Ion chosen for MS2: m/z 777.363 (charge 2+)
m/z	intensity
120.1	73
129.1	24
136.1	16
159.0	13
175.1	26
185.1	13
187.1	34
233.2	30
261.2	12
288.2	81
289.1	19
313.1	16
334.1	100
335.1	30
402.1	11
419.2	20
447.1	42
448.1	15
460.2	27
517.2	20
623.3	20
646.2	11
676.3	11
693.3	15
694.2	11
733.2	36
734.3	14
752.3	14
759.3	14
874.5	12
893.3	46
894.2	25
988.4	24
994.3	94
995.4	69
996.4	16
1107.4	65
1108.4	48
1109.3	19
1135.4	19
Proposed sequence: GEFIITC[+57.0215]GTDGDIR (99%)
Modified residues: carbamidomethylation on C7
Formula: C65H104N18O24S
Calculated mass: 1552.7192 Da
Cleavages seen: 10 of 13
Protein match: Chromosome transmission fidelity 4 (Ctf4, Q494K2)
Residues the ladder does not order: G1-E2, T9-D10, G11-D12
Labelled peaks: 120.1 imm. F, 159.0 a2, 175.1 y1, 187.1 b2, 288.2 y2, 334.1 b3, 419.2 a4, 447.1 b4, 448.1 b4 iso1, 460.2 y4, 676.3 y6, 733.2 y7, 734.3 y7 iso1, 893.3 y8, 894.2 y8 iso1, 994.3 y9, 995.4 y9 iso1, 1107.4 y10, 1108.4 y10 iso1

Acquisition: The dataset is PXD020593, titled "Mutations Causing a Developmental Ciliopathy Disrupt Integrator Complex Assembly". The study's record names Drosophila melanogaster and Homo sapiens. The sample: strain: S2. Digest: trypsin. Instrument for these spectra: Orbitrap Fusion. Fragment masses are of low resolution, good to about 0.5 m/z.